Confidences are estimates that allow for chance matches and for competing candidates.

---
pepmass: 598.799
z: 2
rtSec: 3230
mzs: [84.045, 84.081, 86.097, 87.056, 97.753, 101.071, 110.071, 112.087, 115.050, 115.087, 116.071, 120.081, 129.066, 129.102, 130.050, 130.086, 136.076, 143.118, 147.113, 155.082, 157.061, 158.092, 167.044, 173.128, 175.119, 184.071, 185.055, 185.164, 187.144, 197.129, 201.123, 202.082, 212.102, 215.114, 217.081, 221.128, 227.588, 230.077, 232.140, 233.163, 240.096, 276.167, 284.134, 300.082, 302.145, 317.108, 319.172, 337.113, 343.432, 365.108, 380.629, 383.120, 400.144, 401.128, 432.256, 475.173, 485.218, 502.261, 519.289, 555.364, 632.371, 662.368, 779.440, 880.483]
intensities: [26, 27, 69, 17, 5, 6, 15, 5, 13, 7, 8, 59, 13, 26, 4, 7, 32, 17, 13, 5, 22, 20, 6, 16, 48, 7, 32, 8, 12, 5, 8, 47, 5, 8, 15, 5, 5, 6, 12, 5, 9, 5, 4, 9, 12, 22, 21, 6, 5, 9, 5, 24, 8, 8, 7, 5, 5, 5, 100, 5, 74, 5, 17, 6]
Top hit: SNDTFISLSGR
Confidence: firm, 99%
Lower-ranked matches: none
Formula: C50H81N15O19
Calculated monoisotopic mass: 1195.5833 Da
Bonds covered: 9 of 10
Species: Priestia megaterium
Precursor neutral mass: 1195.583 Da
Labelled peaks: 519.289 [y5], 632.371 [y6], 86.097 [immonium L/I], 120.081 [immonium F], 175.119 [y1], 202.082 [b2], 185.055 [b2-17], 317.108 [b3], 319.172 [y3], 158.092 [y1-17], 779.440 [y7], 87.056 [immonium N], 173.128 [int IS-28], 217.081 [int DT], 232.140 [y2], 302.145 [y3-17], 300.082 [b3-17], 401.128 [b4-17], 215.114 [y2-17], 201.123 [int IS], 400.144 [b4-18], 432.256 [y4], 184.071 [b2-18], 230.077 [int ND], 880.483 [y8], 502.261 [y5-17], 112.087 [immonium R-17]

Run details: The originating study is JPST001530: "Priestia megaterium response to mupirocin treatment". The biological source of the sample is Priestia megaterium NBRC 15308 = ATCC 14581. The sample: strain: NBRC 15308 (ATCC 14581). Protein cleavage by trypsin. Mass spectrometer used: Q Exactive.